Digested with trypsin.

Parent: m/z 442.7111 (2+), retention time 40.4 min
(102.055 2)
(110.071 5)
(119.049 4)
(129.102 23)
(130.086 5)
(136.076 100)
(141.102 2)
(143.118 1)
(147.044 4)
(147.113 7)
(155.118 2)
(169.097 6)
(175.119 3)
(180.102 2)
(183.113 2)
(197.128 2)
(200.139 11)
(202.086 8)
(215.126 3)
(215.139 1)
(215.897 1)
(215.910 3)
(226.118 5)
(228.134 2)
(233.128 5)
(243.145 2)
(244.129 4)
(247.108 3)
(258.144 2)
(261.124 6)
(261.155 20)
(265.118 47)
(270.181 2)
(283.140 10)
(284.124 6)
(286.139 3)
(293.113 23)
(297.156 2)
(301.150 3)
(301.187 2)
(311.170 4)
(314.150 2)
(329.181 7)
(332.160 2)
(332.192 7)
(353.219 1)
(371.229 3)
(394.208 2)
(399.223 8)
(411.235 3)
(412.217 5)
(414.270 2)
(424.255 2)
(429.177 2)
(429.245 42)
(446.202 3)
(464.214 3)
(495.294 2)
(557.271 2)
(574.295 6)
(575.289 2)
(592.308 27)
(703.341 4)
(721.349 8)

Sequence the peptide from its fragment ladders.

The neutral mass calculated from the precursor m/z 442.7111 and charge 2+ is 883.408 Da.

y fragments, read from the C-terminus, starting with one water and one proton (19.018):
y1 147.113: +128.095 = K
y2 261.155: +114.042 = N
y3 332.192: +71.037 = A
y4 429.245: +97.053 = P
y5 592.308: +163.063 = Y
y6 721.349: +129.041 = E
Delta mass, final y ion to intact peptide (MH+): 163.07 = Y

Peptide: YEYPANK | calculated mass: 883.408 Da.

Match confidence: confident
Assignments: 102.055 -> immonium E, 129.102 -> y1-H2O+, 130.086 -> y1-NH3+, 136.076 -> immonium Y, 141.102 -> int. PA-CO, 147.113 -> y1+, 169.097 -> int. PA, 215.126 -> y4++, 233.128 -> int. YP-CO, 243.145 -> y2-H2O+, 244.129 -> y2-NH3+, 261.124 -> int. YP, 261.155 -> y2+, 265.118 -> a2+, 283.140 -> int. PAN, 293.113 -> b2+, 332.160 -> int. YPA, 332.192 -> y3+, 411.235 -> y4-H2O+, 412.217 -> y4-NH3+, 429.245 -> y4+, 446.202 -> int. YPAN, 592.308 -> y5+, 703.341 -> y6-H2O+, 721.349 -> y6+